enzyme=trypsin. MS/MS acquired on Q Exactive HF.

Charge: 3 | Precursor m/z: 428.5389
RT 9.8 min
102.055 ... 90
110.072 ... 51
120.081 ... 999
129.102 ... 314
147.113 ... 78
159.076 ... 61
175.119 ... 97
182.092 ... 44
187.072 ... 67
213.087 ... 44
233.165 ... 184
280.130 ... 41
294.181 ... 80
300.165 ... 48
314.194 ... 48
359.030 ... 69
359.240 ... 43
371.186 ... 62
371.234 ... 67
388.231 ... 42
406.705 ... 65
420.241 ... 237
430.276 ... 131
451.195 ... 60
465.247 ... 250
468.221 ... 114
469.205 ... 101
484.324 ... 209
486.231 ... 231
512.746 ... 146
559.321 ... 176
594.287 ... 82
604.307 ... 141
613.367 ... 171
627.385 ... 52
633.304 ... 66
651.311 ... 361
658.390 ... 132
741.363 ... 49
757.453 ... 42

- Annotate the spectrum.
  102.06 (Imm-E), 120.08 (Imm-F), 129.10 (y1-H2O), 147.11 (y1), 159.08 (int. EG-CO), 187.07 (int. EG), 294.18 (y2), 300.17 (b3), 465.25 (y4), 468.22 (b5-H2O), 469.21 (b5-NH3), 486.23 (b5), 594.29 (y5), 633.30 (b6), 651.31 (y6)

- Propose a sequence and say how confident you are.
  #1 KGNEGFGEGNFK 99%